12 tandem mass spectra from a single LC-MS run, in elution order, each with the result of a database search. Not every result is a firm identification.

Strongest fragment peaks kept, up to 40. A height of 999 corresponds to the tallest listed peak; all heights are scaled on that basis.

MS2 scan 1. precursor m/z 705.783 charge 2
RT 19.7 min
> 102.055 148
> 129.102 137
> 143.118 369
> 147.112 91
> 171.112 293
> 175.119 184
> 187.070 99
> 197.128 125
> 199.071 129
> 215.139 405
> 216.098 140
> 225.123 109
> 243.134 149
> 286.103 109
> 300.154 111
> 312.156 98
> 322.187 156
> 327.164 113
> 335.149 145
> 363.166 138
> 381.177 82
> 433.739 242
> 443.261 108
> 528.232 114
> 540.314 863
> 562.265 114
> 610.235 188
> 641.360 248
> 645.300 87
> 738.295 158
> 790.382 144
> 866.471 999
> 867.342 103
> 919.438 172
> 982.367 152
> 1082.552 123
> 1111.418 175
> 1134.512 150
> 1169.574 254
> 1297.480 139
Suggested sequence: LGEEDEQGW[+31.9898]C[+57.0215]R (confidence 90%)
PTMs: dioxidation on W9 and carbamidomethylation on C10
Calculated mass: 1409.5518 Da
Intensity explained: 28%
Protein match: Protein kinase C and casein kinase substrate in neurons protein 1 (PACSIN1, Q9BY11)
Order not shown by the fragments: G8-W9
Labelled peaks:
> 102.055 148 E immonium
> 129.102 137 ?
> 143.118 369 a2
> 147.112 91 ?
> 171.112 293 b2
> 175.119 184 y1
> 187.070 99 ?
> 197.128 125 ?
> 199.071 129 ?
> 215.139 405 ?
> 216.098 140 ?
> 225.123 109 ?
> 243.134 149 ?
> 286.103 109 ?
> 300.154 111 b3
> 312.156 98 ?
> 322.187 156 ?
> 327.164 113 ?
> 335.149 145 y2
> 363.166 138 ?
> 381.177 82 ?
> 433.739 242 ?
> 443.261 108 ?
> 528.232 114 ?
> 540.314 863 ?
> 562.265 114 ?
> 610.235 188 y4
> 641.360 248 ?
> 645.300 87 ?
> 738.295 158 y5
> 790.382 144 ?
> 866.471 999 ?
> 867.342 103 y6
> 919.438 172 ?
> 982.367 152 y7
> 1082.552 123 ?
> 1111.418 175 y8
> 1134.512 150 ?
> 1169.574 254 ?
> 1297.480 139 y10

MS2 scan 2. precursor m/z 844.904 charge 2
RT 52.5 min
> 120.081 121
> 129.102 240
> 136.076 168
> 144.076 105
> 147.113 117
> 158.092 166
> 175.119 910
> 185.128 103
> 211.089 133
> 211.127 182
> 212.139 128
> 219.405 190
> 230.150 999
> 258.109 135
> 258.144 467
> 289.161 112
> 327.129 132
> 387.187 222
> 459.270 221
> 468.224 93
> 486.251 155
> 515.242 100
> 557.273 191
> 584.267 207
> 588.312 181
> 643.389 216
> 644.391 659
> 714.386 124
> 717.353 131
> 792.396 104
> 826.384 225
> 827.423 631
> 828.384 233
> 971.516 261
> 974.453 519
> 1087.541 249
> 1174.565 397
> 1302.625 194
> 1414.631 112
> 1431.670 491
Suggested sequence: [+57.0215]-SIEQSIEQEEGLNR (confidence 45%); else anything else (confidence 55%)
Labelled peaks:
> 120.081 121 ?
> 129.102 240 ?
> 136.076 168 ?
> 144.076 105 ?
> 147.113 117 ?
> 158.092 166 y1-NH3
> 175.119 910 y1
> 185.128 103 ?
> 211.089 133 ?
> 211.127 182 ?
> 212.139 128 ?
> 219.405 190 ?
> 230.150 999 a2
> 258.109 135 EQ internal
> 258.144 467 b2
> 289.161 112 y2
> 327.129 132 ?
> 387.187 222 b3
> 459.270 221 y4
> 468.224 93 ?
> 486.251 155 ?
> 515.242 100 b4
> 557.273 191 ?
> 584.267 207 b5-H2O
> 588.312 181 y5
> 643.389 216 ?
> 644.391 659 ?
> 714.386 124 ?
> 717.353 131 y6
> 792.396 104 ?
> 826.384 225 b7-H2O
> 827.423 631 ?
> 828.384 233 y7-NH3
> 971.516 261 ?
> 974.453 519 y8
> 1087.541 249 y9
> 1174.565 397 y10
> 1302.625 194 y11
> 1414.631 112 y12-NH3
> 1431.670 491 y12

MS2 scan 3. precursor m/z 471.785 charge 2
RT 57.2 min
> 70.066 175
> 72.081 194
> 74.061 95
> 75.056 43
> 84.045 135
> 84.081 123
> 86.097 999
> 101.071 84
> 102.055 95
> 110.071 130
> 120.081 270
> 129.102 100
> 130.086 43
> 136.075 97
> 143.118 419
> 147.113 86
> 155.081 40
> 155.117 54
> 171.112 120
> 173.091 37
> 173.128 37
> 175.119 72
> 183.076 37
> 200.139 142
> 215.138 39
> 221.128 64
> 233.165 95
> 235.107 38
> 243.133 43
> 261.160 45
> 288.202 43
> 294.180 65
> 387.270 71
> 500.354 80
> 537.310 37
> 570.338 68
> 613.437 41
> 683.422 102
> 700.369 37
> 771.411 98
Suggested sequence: EAELLVLR (confidence 85%); else anything else (confidence 15%)
PTMs: none
Calculated mass: 941.5546 Da
Intensity explained: 39%
Protein match: Neurofilament light polypeptide (NEFL, P07196)
Peptide ends: one end was not made by the enzyme
Order not shown by the fragments: E1-E3
Labelled peaks:
> 70.066 175 ?
> 72.081 194 V immonium
> 74.061 95 ?
> 75.056 43 ?
> 84.045 135 E-H2O immonium
> 84.081 123 ?
> 86.097 999 L/I immonium
> 101.071 84 ?
> 102.055 95 a1
> 110.071 130 ?
> 120.081 270 ?
> 129.102 100 ?
> 130.086 43 ?
> 136.075 97 ?
> 143.118 419 ?
> 147.113 86 ?
> 155.081 40 ?
> 155.117 54 ?
> 171.112 120 ?
> 173.091 37 a2
> 173.128 37 ?
> 175.119 72 y1
> 183.076 37 b2-H2O
> 200.139 142 ?
> 215.138 39 ?
> 221.128 64 ?
> 233.165 95 ?
> 235.107 38 ?
> 243.133 43 ?
> 261.160 45 ?
> 288.202 43 y2
> 294.180 65 ?
> 387.270 71 y3
> 500.354 80 y4
> 537.310 37 ?
> 570.338 68 ?
> 613.437 41 y5
> 683.422 102 ?
> 700.369 37 ?
> 771.411 98 ?

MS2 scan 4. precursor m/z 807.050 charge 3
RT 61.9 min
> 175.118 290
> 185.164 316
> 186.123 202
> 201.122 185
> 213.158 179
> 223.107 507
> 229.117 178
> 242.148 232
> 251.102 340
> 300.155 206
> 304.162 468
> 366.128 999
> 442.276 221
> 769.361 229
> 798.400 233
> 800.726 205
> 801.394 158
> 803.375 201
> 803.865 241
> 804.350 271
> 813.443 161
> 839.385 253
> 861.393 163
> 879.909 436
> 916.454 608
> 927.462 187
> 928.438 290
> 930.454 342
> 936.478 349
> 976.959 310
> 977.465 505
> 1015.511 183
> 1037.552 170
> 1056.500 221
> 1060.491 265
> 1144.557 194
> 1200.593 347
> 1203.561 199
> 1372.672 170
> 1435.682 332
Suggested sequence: LGKADETKDEQFEEYVQNFK picked at isotope +1 (confidence 75%); else LGKADETKDEQ[+0.9840]FEEYVQNFK (confidence 5%); else anything else (confidence 20%)
A deamidated peptide is hard to tell from a heavier isotope of the unmodified one.
Labelled peaks (best match):
> 175.118 290 ?
> 185.164 316 ?
> 186.123 202 ?
> 201.122 185 ?
> 213.158 179 ?
> 223.107 507 ?
> 229.117 178 ?
> 242.148 232 ?
> 251.102 340 ?
> 300.155 206 ?
> 304.162 468 ?
> 366.128 999 ?
> 442.276 221 ?
> 769.361 229 ?
> 798.400 233 y6
> 800.726 205 precursor-H2O+++
> 801.394 158 ?
> 803.375 201 ?
> 803.865 241 ?
> 804.350 271 ?
> 813.443 161 ?
> 839.385 253 ?
> 861.393 163 ?
> 879.909 436 ?
> 916.454 608 ?
> 927.462 187 y7
> 928.438 290 ?
> 930.454 342 ?
> 936.478 349 ?
> 976.959 310 ?
> 977.465 505 ?
> 1015.511 183 ?
> 1037.552 170 ?
> 1056.500 221 y8
> 1060.491 265 y17++
> 1144.557 194 ?
> 1200.593 347 ?
> 1203.561 199 y9
> 1372.672 170 ?
> 1435.682 332 ?

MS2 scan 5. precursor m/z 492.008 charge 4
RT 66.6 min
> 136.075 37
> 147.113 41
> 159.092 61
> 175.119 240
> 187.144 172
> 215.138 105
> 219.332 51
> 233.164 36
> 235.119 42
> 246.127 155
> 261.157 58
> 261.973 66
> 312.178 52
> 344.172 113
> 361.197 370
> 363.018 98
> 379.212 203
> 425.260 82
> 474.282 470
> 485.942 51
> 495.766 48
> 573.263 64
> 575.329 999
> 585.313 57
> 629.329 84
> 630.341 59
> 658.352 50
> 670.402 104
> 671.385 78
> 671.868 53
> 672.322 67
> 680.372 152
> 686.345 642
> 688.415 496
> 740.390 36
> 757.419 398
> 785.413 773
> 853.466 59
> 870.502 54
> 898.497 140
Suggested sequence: C[+57.0215]LQALEFLHSNQVIHR (confidence 85%); else anything else (confidence 15%)
PTMs: carbamidomethylation on C1
Calculated mass: 1964.0050 Da
Intensity explained: 9%
Protein match: Serine/threonine-protein kinase PAK 1 (PAK1, Q13153)
Peptide ends: one end was not made by the enzyme
Order not shown by the fragments: C1-L8, S10-V13
Labelled peaks:
> 136.075 37 ?
> 147.113 41 ?
> 159.092 61 ?
> 175.119 240 y1
> 187.144 172 ?
> 215.138 105 ?
> 219.332 51 ?
> 233.164 36 ?
> 235.119 42 ?
> 246.127 155 a2
> 261.157 58 ?
> 261.973 66 ?
> 312.178 52 y2
> 344.172 113 ?
> 361.197 370 ?
> 363.018 98 ?
> 379.212 203 ?
> 425.260 82 y3
> 474.282 470 ?
> 485.942 51 ?
> 495.766 48 y8++
> 573.263 64 ?
> 575.329 999 ?
> 585.313 57 ?
> 629.329 84 ?
> 630.341 59 ?
> 658.352 50 ?
> 670.402 104 ?
> 671.385 78 ?
> 671.868 53 ?
> 672.322 67 ?
> 680.372 152 ?
> 686.345 642 ?
> 688.415 496 ?
> 740.390 36 ?
> 757.419 398 ?
> 785.413 773 ?
> 853.466 59 y7
> 870.502 54 ?
> 898.497 140 ?

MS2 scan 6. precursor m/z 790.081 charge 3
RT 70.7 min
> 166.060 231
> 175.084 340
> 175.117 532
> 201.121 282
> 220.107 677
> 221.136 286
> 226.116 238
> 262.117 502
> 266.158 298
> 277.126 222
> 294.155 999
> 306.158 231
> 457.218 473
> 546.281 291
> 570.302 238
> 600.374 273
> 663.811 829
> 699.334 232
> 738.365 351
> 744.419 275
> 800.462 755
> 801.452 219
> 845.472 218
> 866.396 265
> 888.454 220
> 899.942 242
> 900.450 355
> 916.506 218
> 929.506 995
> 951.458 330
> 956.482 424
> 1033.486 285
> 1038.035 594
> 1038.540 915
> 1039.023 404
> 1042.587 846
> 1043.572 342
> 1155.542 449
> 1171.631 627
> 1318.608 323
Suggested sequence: [+57.0215]-VHYLEQQNKEIEAEIQALR (confidence 40%); else VH[+57.0215]YLEQQNKEIEAEIQALR (confidence 30%); else anything else (confidence 30%)
Too few site-determining ions to place the modification firmly.
Labelled peaks (best match):
> 166.060 231 ?
> 175.084 340 ?
> 175.117 532 y1
> 201.121 282 ?
> 220.107 677 b3-H2O++
> 221.136 286 ?
> 226.116 238 ?
> 262.117 502 ?
> 266.158 298 a2
> 277.126 222 ?
> 294.155 999 b2
> 306.158 231 ?
> 457.218 473 b3
> 546.281 291 ?
> 570.302 238 b4
> 600.374 273 y5
> 663.811 829 ?
> 699.334 232 b5
> 738.365 351 ?
> 744.419 275 ?
> 800.462 755 y7
> 801.452 219 ?
> 845.472 218 ?
> 866.396 265 ?
> 888.454 220 ?
> 899.942 242 ?
> 900.450 355 ?
> 916.506 218 ?
> 929.506 995 y8
> 951.458 330 ?
> 956.482 424 ?
> 1033.486 285 ?
> 1038.035 594 y17++
> 1038.540 915 y17++ isotope
> 1039.023 404 ?
> 1042.587 846 y9
> 1043.572 342 ?
> 1155.542 449 ?
> 1171.631 627 y10
> 1318.608 323 ?

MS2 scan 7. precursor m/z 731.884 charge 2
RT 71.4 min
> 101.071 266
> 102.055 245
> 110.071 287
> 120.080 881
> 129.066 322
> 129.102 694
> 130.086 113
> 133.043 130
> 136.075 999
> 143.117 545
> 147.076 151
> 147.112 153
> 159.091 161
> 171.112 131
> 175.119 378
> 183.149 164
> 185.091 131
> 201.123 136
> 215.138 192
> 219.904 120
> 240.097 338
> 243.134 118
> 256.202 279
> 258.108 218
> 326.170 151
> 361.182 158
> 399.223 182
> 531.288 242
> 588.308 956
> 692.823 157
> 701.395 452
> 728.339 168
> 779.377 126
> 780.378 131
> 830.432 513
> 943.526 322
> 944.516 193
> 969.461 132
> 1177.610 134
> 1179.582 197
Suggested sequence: [+57.0215]-LLDIAC[+57.0215]WIHHK (confidence 30%); else QRLVASM[+15.9949]EEARR picked at isotope +1 (confidence 15%); else anything else (confidence 55%)
More than one peptide fits the precursor and some of the fragments.
Labelled peaks (best match):
> 101.071 266 ?
> 102.055 245 ?
> 110.071 287 H immonium
> 120.080 881 ?
> 129.066 322 ?
> 129.102 694 y1-H2O
> 130.086 113 y1-NH3
> 133.043 130 C(cam) immonium
> 136.075 999 ?
> 143.117 545 a1
> 147.076 151 ?
> 147.112 153 y1
> 159.091 161 W immonium
> 171.112 131 b1
> 175.119 378 ?
> 183.149 164 ?
> 185.091 131 ?
> 201.123 136 ?
> 215.138 192 ?
> 219.904 120 ?
> 240.097 338 ?
> 243.134 118 ?
> 256.202 279 a2
> 258.108 218 ?
> 326.170 151 ?
> 361.182 158 ?
> 399.223 182 b3
> 531.288 242 ?
> 588.308 956 ?
> 692.823 157 ?
> 701.395 452 ?
> 728.339 168 ?
> 779.377 126 ?
> 780.378 131 ?
> 830.432 513 ?
> 943.526 322 ?
> 944.516 193 ?
> 969.461 132 ?
> 1177.610 134 ?
> 1179.582 197 b9

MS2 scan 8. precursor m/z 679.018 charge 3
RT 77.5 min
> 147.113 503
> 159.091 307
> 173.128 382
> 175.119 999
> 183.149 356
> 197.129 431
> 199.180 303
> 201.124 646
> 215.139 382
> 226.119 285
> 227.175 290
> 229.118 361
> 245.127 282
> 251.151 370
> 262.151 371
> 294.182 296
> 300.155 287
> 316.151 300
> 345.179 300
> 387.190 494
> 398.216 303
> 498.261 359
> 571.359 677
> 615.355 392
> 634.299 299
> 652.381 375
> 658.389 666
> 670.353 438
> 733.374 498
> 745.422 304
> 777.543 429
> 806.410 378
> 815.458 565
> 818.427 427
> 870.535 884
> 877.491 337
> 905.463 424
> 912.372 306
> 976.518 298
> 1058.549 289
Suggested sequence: SGSIVELIAGGGSSC[+57.0215]SPVLSR picked at isotope +2 (confidence 90%)
PTMs: carbamidomethylation on C15
Calculated mass: 2032.0259 Da
Intensity explained: 25%
Protein match: Huntingtin (HTT, P42858)
Order not shown by the fragments: S1-I4, V5-S13, P17-L19
Labelled peaks:
> 147.113 503 ?
> 159.091 307 ?
> 173.128 382 ?
> 175.119 999 y1
> 183.149 356 ?
> 197.129 431 ?
> 199.180 303 ?
> 201.124 646 ?
> 215.139 382 ?
> 226.119 285 ?
> 227.175 290 ?
> 229.118 361 ?
> 245.127 282 y2-NH3
> 251.151 370 ?
> 262.151 371 y2
> 294.182 296 ?
> 300.155 287 ?
> 316.151 300 ?
> 345.179 300 b4
> 387.190 494 ?
> 398.216 303 ?
> 498.261 359 ?
> 571.359 677 y5
> 615.355 392 ?
> 634.299 299 ?
> 652.381 375 ?
> 658.389 666 y6
> 670.353 438 ?
> 733.374 498 ?
> 745.422 304 ?
> 777.543 429 ?
> 806.410 378 ?
> 815.458 565 ?
> 818.427 427 y7
> 870.535 884 ?
> 877.491 337 ?
> 905.463 424 y8
> 912.372 306 ?
> 976.518 298 ?
> 1058.549 289 ?

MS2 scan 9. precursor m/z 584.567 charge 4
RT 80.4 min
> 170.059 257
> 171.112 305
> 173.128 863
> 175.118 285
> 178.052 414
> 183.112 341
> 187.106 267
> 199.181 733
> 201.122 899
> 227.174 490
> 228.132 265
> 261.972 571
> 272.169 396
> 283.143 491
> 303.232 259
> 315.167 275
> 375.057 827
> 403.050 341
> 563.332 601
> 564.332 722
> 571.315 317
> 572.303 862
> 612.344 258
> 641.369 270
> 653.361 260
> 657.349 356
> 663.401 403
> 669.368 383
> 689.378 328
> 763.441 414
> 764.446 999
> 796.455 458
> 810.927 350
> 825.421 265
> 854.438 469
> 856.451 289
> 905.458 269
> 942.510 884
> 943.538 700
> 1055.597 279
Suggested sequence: ISVAGVTSSN[-17.0265]VGYLAHAIHQVTK (confidence 40%); else anything else (confidence 60%)
Labelled peaks:
> 170.059 257 ?
> 171.112 305 ?
> 173.128 863 a2
> 175.118 285 ?
> 178.052 414 ?
> 183.112 341 b2-H2O
> 187.106 267 ?
> 199.181 733 ?
> 201.122 899 b2
> 227.174 490 ?
> 228.132 265 VAG internal
> 261.972 571 ?
> 272.169 396 ?
> 283.143 491 ?
> 303.232 259 ?
> 315.167 275 SVAG internal
> 375.057 827 ?
> 403.050 341 ?
> 563.332 601 ?
> 564.332 722 ?
> 571.315 317 ?
> 572.303 862 ?
> 612.344 258 y5
> 641.369 270 ?
> 653.361 260 ?
> 657.349 356 ?
> 663.401 403 ?
> 669.368 383 y12++
> 689.378 328 ?
> 763.441 414 ?
> 764.446 999 ?
> 796.455 458 y7
> 810.927 350 y15++
> 825.421 265 ?
> 854.438 469 y16++
> 856.451 289 ?
> 905.458 269 ?
> 942.510 884 ?
> 943.538 700 ?
> 1055.597 279 ?

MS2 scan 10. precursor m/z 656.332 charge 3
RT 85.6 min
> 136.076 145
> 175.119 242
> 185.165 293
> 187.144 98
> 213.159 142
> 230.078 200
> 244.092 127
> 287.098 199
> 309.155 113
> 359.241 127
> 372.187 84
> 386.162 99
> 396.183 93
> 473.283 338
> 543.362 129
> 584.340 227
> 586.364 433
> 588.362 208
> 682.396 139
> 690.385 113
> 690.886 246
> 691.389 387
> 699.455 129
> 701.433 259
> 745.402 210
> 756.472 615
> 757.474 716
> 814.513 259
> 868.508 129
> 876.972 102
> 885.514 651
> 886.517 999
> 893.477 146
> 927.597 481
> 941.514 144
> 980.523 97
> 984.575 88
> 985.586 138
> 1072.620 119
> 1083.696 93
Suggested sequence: C[+57.0215]KVIPDC[+57.0215]SLTLEDFLR picked at isotope +1 (confidence 40%); else anything else (confidence 60%)
Labelled peaks:
> 136.076 145 ?
> 175.119 242 y1
> 185.165 293 ?
> 187.144 98 ?
> 213.159 142 ?
> 230.078 200 ?
> 244.092 127 ?
> 287.098 199 ?
> 309.155 113 ?
> 359.241 127 ?
> 372.187 84 ?
> 386.162 99 ?
> 396.183 93 ?
> 473.283 338 ?
> 543.362 129 ?
> 584.340 227 ?
> 586.364 433 ?
> 588.362 208 ?
> 682.396 139 ?
> 690.385 113 ?
> 690.886 246 ?
> 691.389 387 ?
> 699.455 129 ?
> 701.433 259 ?
> 745.402 210 ?
> 756.472 615 ?
> 757.474 716 ?
> 814.513 259 ?
> 868.508 129 ?
> 876.972 102 ?
> 885.514 651 ?
> 886.517 999 ?
> 893.477 146 y7
> 927.597 481 ?
> 941.514 144 ?
> 980.523 97 ?
> 984.575 88 ?
> 985.586 138 ?
> 1072.620 119 ?
> 1083.696 93 ?

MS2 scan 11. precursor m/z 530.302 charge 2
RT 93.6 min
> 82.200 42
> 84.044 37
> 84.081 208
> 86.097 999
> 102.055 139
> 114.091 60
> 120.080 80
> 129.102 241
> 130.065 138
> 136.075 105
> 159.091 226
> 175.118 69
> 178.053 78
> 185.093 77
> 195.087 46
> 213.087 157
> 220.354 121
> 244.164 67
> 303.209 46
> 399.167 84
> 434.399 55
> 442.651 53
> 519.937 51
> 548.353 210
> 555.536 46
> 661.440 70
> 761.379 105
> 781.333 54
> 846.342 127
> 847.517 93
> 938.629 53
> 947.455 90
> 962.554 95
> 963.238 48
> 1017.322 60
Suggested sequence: PDWIFLLR (confidence 99%)
PTMs: none
Calculated mass: 1058.5913 Da
Intensity explained: 51%
Peptide ends: one end was not made by the enzyme
Order not shown by the fragments: F5-L7
Labelled peaks:
> 82.200 42 ?
> 84.044 37 ?
> 84.081 208 ?
> 86.097 999 L/I immonium
> 102.055 139 ?
> 114.091 60 ?
> 120.080 80 F immonium
> 129.102 241 ?
> 130.065 138 ?
> 136.075 105 ?
> 159.091 226 W immonium
> 175.118 69 y1
> 178.053 78 ?
> 185.093 77 a2
> 195.087 46 ?
> 213.087 157 b2
> 220.354 121 ?
> 244.164 67 ?
> 303.209 46 ?
> 399.167 84 b3
> 434.399 55 ?
> 442.651 53 ?
> 519.937 51 ?
> 548.353 210 y4
> 555.536 46 ?
> 661.440 70 y5
> 761.379 105 ?
> 781.333 54 ?
> 846.342 127 ?
> 847.517 93 y6
> 938.629 53 ?
> 947.455 90 ?
> 962.554 95 y7
> 963.238 48 ?
> 1017.322 60 ?

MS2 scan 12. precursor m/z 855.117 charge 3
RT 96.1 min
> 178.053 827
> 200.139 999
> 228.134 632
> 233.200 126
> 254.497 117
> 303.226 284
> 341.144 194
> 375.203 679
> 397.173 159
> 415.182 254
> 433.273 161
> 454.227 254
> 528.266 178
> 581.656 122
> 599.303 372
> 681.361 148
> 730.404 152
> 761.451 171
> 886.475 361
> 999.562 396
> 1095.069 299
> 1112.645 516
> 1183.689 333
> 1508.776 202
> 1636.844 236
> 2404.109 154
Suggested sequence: NLFPENLVQAC[+57.0215]FQQIQTVTK[+57.0215]K (confidence 35%); else anything else (confidence 65%)
Labelled peaks:
> 178.053 827 ?
> 200.139 999 a2
> 228.134 632 b2
> 233.200 126 ?
> 254.497 117 ?
> 303.226 284 ?
> 341.144 194 PEN internal
> 375.203 679 b3
> 397.173 159 ?
> 415.182 254 ?
> 433.273 161 y3
> 454.227 254 PENL internal
> 528.266 178 ?
> 581.656 122 ?
> 599.303 372 ?
> 681.361 148 ?
> 730.404 152 ?
> 761.451 171 y6
> 886.475 361 ?
> 999.562 396 ?
> 1095.069 299 y18++
> 1112.645 516 y9-H2O
> 1183.689 333 ?
> 1508.776 202 y12
> 1636.844 236 y13
> 2404.109 154 ?

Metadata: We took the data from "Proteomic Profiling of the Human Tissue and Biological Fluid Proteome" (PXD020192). Origin (species): Homo sapiens. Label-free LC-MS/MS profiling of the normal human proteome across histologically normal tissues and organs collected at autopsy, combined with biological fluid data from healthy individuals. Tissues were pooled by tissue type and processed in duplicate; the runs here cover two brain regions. The sample: material: frontal cortex; clinical group: normal. Enzyme: trypsin. Instrument: Q Exactive HF, HCD.